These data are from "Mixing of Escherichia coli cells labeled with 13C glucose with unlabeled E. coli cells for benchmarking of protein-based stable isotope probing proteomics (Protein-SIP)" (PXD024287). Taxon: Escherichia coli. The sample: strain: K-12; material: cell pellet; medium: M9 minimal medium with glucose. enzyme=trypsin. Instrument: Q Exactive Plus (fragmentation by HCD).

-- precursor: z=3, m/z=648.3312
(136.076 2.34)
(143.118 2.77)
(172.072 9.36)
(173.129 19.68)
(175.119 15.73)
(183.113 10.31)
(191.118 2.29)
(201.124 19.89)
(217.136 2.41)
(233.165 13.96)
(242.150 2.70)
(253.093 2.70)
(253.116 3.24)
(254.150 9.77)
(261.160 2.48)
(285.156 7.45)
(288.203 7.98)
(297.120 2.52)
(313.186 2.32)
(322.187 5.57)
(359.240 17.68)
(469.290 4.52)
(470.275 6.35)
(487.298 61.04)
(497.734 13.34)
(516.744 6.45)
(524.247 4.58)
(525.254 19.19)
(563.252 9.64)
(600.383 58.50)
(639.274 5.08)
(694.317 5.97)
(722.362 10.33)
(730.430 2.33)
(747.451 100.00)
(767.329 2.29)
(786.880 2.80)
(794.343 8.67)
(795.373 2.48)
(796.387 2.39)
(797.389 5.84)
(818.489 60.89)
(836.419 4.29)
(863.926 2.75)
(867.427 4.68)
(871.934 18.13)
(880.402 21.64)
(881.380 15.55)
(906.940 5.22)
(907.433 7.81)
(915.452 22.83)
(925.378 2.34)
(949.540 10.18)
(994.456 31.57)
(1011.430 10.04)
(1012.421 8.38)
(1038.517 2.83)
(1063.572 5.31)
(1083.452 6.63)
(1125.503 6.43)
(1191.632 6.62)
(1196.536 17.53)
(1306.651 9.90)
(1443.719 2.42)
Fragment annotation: 175.119 is y1, 288.203 is y2, 359.240 is y3, 487.298 is y4, 600.383 is y5, 747.451 is y6, 818.489 is y7, 1063.572 is y9, 1191.632 is y10, 1306.651 is y11, 1443.719 is y12, 722.362 is y12^2+, 786.880 is y13^2+, 836.419 is y14^2+, 871.934 is y15^2+, 915.452 is y16^2+, 201.124 is b2, 994.456 is b9, 497.734 is b9^2+, 1125.503 is b10, 563.252 is b10^2+, 1196.536 is b11, 469.290 is y4-H2O, 470.275 is y4-NH3, 730.430 is y6-NH3, 906.940 is y16-NH3^2+, 183.113 is b2-H2O, 254.150 is b3-H2O, 173.129 is a2, 233.165 is internal-FI-CO, 242.150 is internal-IQ, 253.093 is internal-HD, 261.160 is internal-FI, 313.186 is internal-IQA
Top candidate: ISAVEHDQNMAFIQALR (confidence 0.99)
Elemental formula: C84H135N25O26S
Precursor mass error: -0.7 ppm
Share of listed intensity explained: 75%
Cleavages seen: 16 of 16
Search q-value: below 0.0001
Protein: T-protein (tyrA, P07023)
Protein positions: 240-256
Species: Escherichia coli
Neutral mass: 1941.972 Da